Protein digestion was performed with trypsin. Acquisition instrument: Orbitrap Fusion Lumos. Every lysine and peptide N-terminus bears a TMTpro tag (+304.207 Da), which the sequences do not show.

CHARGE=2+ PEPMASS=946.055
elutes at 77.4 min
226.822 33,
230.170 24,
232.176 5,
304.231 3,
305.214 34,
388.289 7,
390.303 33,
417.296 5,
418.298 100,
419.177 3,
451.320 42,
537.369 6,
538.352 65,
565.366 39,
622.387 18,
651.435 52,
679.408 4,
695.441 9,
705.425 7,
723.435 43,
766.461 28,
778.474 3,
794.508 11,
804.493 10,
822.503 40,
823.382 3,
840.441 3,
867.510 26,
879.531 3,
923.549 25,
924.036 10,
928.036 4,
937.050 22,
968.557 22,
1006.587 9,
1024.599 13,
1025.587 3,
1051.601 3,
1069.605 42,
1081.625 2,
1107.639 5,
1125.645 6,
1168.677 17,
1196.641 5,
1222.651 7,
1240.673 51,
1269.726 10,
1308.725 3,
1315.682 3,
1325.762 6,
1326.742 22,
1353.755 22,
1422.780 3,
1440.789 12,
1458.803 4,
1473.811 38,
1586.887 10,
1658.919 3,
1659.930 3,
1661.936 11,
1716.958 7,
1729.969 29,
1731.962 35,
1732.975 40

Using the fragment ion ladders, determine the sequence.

The precursor's neutral mass is 1890.095 Da, given m/z 946.055 and charge 2+.

From a start of water plus a proton (19.018), the y ions read from the C-terminal end:
y1 451.320: +432.302 = K(+304.21)
y2 538.352: +87.032 = S
y3 651.435: +113.083 = L/I
y4 766.461: +115.026 = D
y5 867.510: +101.049 = T
y6 968.557: +101.047 = T
y7 1069.605: +101.048 = T
y8 1168.677: +99.072 = V
y9 1269.726: +101.049 = T
y10 1326.742: +57.016 = G
y11 1473.811: +147.069 = F
MH+ - last y ion: 417.29 = L/I with the terminal +304.21

Series: b; read from: N-terminus; start: a proton (1.007):
b1 418.298: +417.291 = L/I with the terminal +304.21
b2 565.366: +147.068 = F
b3 622.387: +57.021 = G
b4 723.435: +101.048 = T
b5 822.503: +99.068 = V
b6 923.549: +101.046 = T
b7 1024.599: +101.050 = T
b8 1125.645: +101.046 = T
b9 1240.673: +115.028 = D
b10 1353.755: +113.082 = L/I
b11 1440.789: +87.034 = S
End of the b ladder to MH+ - H2O: 432.30 = K(+304.21)

Matched peptide: LFGTVTTTDISK. Calculated mass: 1890.096 Da. Caveat: nothing in these steps tells L from I.

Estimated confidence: secure, 99%
What each peak is: b1 = 418.298, y2 = 538.352, y3 = 651.435, b9 = 1240.673, b4 = 723.435, y7 = 1069.605, y1 = 451.320, b5 = 822.503, b2 = 565.366, y11 = 1473.811, intact tag = 305.214, a1 = 390.303, y4 = 766.461, y5 = 867.510, b6 = 923.549, p-H2O++ = 937.050, y6 = 968.557, y10 = 1326.742, b10 = 1353.755, b3 = 622.387, y8 = 1168.677, b7 = 1024.599, b11 = 1440.789, a5 = 794.508, y9 = 1269.726, b5-H2O = 804.493, b7-H2O = 1006.587, a4 = 695.441, b4-H2O = 705.425, b8 = 1125.645, a2 = 537.369, a10 = 1325.762, b8-H2O = 1107.639, y7-H2O = 1051.601, int TTTD = 419.177, b11-H2O = 1422.780, y10-H2O = 1308.725